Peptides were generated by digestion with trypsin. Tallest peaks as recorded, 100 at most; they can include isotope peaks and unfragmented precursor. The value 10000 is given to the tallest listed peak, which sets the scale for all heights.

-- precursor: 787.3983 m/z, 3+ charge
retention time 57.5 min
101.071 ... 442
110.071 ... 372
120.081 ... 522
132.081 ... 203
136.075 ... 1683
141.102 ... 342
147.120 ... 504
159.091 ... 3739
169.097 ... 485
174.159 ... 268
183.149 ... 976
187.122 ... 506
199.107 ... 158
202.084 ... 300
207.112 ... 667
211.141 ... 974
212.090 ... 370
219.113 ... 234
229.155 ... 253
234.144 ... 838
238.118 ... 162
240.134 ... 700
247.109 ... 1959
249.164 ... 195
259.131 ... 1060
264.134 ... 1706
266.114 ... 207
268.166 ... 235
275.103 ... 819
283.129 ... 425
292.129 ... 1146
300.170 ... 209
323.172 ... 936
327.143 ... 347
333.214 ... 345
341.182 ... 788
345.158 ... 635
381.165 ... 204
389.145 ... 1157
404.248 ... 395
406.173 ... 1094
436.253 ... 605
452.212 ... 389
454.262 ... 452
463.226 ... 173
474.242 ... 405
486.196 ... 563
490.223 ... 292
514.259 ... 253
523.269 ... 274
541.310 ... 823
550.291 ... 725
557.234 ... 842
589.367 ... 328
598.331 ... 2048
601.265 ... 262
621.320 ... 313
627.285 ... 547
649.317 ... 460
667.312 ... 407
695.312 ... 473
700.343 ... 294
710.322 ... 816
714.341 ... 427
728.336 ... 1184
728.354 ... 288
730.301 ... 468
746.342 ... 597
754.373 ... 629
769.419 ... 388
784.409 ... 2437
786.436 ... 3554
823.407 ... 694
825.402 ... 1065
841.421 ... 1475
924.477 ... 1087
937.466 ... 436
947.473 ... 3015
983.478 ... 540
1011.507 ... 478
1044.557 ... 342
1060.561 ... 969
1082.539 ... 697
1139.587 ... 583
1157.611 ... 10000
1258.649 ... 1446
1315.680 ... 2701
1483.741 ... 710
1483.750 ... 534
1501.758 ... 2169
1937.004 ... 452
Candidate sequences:
  QYNPAATIWGTPLYWGHAVSK | almost certain, 99%
Modifications: none
Chemical formula: C112H158N28O29
Precursor mass error: -0.8 ppm
Bond coverage: 15 of 20
Neutral mass: 2359.173 Da
Peptide ends: one end was not made by the enzyme
Residues the ladder does not order: Q1-Y2, P4-T7, S20-K21
Labelled peaks: 101.07 a1, 110.07 immonium H, 136.08 immonium Y, 141.10 int(PA-28), 159.09 immonium W, 169.10 int(PA), 199.11 int(TP), 234.14 y2, 240.13 int(PAA), 264.13 a2, 275.10 b2-17, 292.13 b2, 300.17 int(IW), 327.14 int(WGT-18), 333.21 y3, 341.18 int(PAAT), 345.16 int(WGT), 381.17 int(WGH), 389.15 b3-17, 404.25 y4, 406.17 b3, 474.24 y8^2+, 486.20 b4-17, 541.31 y5, 557.23 b5-17, 598.33 y6, 621.32 y11-17^2+, 627.29 b6-18, 728.34 b7-18, 746.34 b7, 754.37 int(PLYWGH), 784.41 y7, 841.42 b8-18, 947.47 y8, 1060.56 y9, 1157.61 y10, 1258.65 y11, 1315.68 y12, 1483.75 y13-18, 1501.76 y13, 1937.00 y18-18